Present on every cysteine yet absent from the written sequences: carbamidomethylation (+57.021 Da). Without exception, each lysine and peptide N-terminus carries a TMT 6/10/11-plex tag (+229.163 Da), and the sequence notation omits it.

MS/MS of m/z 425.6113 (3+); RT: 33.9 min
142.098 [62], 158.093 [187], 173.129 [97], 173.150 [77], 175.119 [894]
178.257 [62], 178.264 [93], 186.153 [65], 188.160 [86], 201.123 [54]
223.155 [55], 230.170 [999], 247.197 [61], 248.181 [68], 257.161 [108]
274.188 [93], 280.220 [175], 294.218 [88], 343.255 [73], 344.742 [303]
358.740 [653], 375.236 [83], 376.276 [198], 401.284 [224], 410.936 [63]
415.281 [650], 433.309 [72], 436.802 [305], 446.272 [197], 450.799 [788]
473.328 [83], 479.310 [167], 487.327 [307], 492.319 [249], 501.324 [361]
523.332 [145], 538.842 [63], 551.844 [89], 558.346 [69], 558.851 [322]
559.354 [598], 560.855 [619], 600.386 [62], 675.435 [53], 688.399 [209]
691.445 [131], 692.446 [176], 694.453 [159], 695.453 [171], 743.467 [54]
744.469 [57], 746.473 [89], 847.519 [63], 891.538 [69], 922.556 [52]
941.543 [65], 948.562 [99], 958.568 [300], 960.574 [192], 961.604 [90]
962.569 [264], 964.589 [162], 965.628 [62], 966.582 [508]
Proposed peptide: KELATVR
Assignment confidence: confident
Modified residues: only the fixed ones
Molecular formula: C51[13C]8H105N13[15N]2O15
Backbone bonds with an ion: 6 of 6
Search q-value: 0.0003
Precursor neutral mass: 1273.812 Da
Fragment matches:
mz,ion
158.093,y1-NH3
175.119,y1
230.170,tag ion
257.161,y2-NH3
274.188,y2
294.218,b1^2
358.740,b2^2
375.236,y3
415.281,b3^2
446.272,y4
450.799,b4^2
492.319,b5-H2O^2
501.324,b5^2
559.354,y5
688.399,y6

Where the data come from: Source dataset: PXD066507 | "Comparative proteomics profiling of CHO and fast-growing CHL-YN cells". This sample is of Cricetulus griseus origin. The sample: tmt channels: CHO-K1-IgG cells, CHL-YN-IgG cells, lung tissue (triplicates); fraction: 12. Proteolysis was carried out with trypsin. Instrument and fragmentation method: Orbitrap Fusion Lumos, HCD.